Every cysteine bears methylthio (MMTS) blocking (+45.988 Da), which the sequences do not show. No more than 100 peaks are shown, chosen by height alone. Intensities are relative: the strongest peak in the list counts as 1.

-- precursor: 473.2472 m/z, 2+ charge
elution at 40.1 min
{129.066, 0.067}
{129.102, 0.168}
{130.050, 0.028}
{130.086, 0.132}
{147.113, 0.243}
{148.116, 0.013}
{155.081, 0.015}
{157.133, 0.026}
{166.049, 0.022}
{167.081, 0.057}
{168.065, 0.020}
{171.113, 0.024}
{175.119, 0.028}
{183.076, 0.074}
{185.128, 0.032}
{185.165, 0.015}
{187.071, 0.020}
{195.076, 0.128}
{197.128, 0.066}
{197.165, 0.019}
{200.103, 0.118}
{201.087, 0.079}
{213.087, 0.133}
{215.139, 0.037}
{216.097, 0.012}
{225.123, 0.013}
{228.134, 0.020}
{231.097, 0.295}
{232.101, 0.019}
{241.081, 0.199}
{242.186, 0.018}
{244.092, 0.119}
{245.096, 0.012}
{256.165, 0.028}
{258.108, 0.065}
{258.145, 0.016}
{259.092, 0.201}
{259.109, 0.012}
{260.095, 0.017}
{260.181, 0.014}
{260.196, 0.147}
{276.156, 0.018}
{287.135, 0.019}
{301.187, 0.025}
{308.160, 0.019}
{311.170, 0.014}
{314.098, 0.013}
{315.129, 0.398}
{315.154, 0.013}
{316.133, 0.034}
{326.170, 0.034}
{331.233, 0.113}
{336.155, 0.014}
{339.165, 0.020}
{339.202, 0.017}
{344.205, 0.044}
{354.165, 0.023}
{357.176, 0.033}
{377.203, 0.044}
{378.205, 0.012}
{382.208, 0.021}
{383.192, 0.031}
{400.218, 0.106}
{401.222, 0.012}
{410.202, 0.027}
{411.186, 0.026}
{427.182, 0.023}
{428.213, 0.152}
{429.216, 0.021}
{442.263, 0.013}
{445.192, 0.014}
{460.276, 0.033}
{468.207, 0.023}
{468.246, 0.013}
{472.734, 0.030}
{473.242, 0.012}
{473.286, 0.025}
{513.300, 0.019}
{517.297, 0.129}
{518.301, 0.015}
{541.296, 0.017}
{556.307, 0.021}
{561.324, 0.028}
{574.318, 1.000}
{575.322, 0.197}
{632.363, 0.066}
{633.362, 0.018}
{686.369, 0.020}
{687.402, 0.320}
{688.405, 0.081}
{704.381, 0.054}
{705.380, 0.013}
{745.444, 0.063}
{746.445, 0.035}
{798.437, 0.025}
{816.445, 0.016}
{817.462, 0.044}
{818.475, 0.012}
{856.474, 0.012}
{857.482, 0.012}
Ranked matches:
1. EEIGGEAIK: very strong, 99%
Modified residues: none
Theoretical neutral mass: 944.4815 Da
Error: -1.7 ppm
Matched intensity: 69%
Bonds covered: 8 of 8
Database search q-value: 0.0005
Observed mass: 944.480 Da
Residues the ladder does not order: none
Peak assignments:
- 129.102: y(1)-H2O
- 130.086: y(1)-NH3
- 147.113: y(1)
- 148.116: y(1) M+1
- 157.133: int(AI-CO)
- 171.113: int(IG)
- 183.076: int(EA-H2O)
- 185.128: int(AI)
- 187.071: int(GE)
- 201.087: int(EA)
- 228.134: int(IGG)
- 231.097: a(2)
- 232.101: a(2) M+1
- 241.081: b(2)-H2O
- 242.186: y(2)-H2O
- 244.092: int(GGE)
- 245.096: int(GGE) M+1
- 258.108: int(GEA)
- 259.092: b(2)
- 259.109: int(GEA) M+1
- 260.095: b(2) M+1
- 260.196: y(2)
- 315.129: int(GGEA)
- 316.133: int(GGEA) M+1
- 331.233: y(3)
- 344.205: y(7)++
- 354.165: b(3)-H2O
- 357.176: int(EIGG)
- 411.186: b(4)-H2O
- 442.263: y(4)-H2O
- 460.276: y(4)
- 468.207: b(5)-H2O
- 517.297: y(5)
- 518.301: y(5) M+1
- 556.307: y(6)-H2O
- 574.318: y(6)
- 575.322: y(6) M+1
- 687.402: y(7)
- 688.405: y(7) M+1
- 798.437: y(8)-H2O
- 816.445: y(8)

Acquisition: Organism: Marchantia polymorpha. Proteins were digested with trypsin. How were the spectra acquired? On Orbitrap Exploris 480, using HCD.